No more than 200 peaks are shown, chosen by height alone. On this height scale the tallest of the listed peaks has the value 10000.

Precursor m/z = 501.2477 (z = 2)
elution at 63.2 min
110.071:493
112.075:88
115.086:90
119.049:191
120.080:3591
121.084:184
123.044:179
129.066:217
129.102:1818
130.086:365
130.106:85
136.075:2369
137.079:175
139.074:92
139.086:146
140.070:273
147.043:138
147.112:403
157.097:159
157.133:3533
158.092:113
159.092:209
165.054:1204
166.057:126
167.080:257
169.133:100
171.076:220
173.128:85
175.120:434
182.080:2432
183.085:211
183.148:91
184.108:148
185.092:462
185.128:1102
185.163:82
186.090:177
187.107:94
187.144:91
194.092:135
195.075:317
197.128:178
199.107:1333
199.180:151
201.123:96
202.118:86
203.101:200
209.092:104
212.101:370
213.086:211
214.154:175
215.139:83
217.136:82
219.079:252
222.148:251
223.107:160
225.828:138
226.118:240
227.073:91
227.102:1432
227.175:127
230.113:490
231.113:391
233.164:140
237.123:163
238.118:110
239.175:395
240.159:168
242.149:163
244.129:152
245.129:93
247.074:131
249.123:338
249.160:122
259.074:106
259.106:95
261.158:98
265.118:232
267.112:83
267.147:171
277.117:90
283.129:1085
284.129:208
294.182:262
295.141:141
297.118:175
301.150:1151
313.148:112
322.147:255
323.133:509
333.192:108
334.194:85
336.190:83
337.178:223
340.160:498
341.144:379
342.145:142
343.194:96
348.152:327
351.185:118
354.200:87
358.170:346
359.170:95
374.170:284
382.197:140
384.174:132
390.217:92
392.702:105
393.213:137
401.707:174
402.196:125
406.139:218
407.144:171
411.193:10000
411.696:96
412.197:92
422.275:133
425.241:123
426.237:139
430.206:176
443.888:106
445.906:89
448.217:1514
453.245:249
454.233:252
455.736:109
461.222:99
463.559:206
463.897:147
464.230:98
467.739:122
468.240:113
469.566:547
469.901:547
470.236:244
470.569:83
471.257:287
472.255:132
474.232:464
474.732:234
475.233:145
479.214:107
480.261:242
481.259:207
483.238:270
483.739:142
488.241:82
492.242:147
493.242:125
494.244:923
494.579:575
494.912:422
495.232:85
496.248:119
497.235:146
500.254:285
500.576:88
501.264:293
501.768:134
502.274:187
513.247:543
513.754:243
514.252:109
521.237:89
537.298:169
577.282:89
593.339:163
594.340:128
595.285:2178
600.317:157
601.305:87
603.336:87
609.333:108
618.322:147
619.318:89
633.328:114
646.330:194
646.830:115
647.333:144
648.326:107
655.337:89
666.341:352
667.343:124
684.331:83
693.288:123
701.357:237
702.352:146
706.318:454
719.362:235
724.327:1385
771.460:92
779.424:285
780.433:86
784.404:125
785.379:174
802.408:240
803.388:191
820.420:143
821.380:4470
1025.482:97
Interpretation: QTQIFTTY (very strong)
PTMs: none
Chemical formula: C46H68N10O15
Monoisotopic mass: 1000.4866 Da
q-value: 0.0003
Neutral mass: 1000.481 Da
Cleavage: one end was not made by the enzyme
Fragment assignments: 182.080 y1 +Y, 283.129 y2 +T, 384.174 y3 +T, 230.113 b2 +QT, 358.170 b3 +Q, 471.257 b4 +I, 618.322 b5 +F, 719.362 b6 +T, 820.420 b7 +T, 265.118 y2-H2O, 212.101 b2-H2O, 213.086 b2-NH3, 340.160 b3-H2O, 341.144 b3-NH3, 453.245 b4-H2O, 454.233 b4-NH3, 600.317 b5-H2O, 601.305 b5-NH3, 701.357 b6-H2O, 702.352 b6-NH3, 802.408 b7-H2O, 803.388 b7-NH3, 202.118 a2, 492.242 prec-H2O++, 343.194 internal-TQI, 120.080 imm(F), 136.075 imm(Y), 121.084 imm(F) iso1, 137.079 imm(Y) iso1, 183.085 y1 iso1, 342.145 b3-NH3 iso1

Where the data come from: Material from Homo sapiens was analysed. Conditions of this sample: strain: Expi293F; material: purified recombinant PBAF complex bound to acetylated nucleosome; treatment: DSS cross-linking with ADP-BeF3. The enzyme used for digestion was trypsin. Fragment spectra were generated by HCD and measured on Q Exactive.